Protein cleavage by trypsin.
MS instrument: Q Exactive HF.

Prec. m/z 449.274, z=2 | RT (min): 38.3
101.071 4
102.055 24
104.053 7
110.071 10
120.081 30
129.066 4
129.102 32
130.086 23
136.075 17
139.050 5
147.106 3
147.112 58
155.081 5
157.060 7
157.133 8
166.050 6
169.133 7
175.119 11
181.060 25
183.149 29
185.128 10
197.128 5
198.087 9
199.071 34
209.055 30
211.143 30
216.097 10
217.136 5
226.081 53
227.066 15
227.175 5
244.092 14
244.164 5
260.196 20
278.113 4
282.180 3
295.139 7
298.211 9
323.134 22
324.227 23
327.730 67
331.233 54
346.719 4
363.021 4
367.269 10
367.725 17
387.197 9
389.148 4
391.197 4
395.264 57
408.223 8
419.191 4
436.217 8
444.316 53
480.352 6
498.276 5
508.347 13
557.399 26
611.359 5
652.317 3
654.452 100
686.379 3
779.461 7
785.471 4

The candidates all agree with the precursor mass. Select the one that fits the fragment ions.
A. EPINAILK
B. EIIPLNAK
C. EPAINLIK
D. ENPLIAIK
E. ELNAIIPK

D fits best. The b and y ions that match come to 3 for A, 1 for B, 3 for C, 8 for D and 2 for E.

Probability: 99%
Identified fragments:
| m/z | ion |
|---|---|
| 147.112 | y1 +K |
| 260.196 | y2 +I |
| 331.233 | y3 +A |
| 444.316 | y4 +I |
| 557.399 | y5 +L |
| 654.452 | y6 +P |
| 327.730 | y6²⁺ |
| 244.092 | b2 +EN |
| 129.102 | y1-H2O |
| 130.086 | y1-NH3 |
| 226.081 | b2-H2O |
| 227.066 | b2-NH3 |
| 323.134 | b3-H2O |
| 436.217 | b4-H2O |
| 102.055 | a1 |
| 216.097 | a2 |
| 157.133 | internal-IA-CO |
| 183.149 | internal-PL-CO |
| 185.128 | internal-IA |
| 211.143 | internal-PL |
| 227.175 | internal-LI |
| 298.211 | internal-LIA |
| 324.227 | internal-PLI |
| 395.264 | internal-PLIA |
| 508.347 | internal-PLIAI |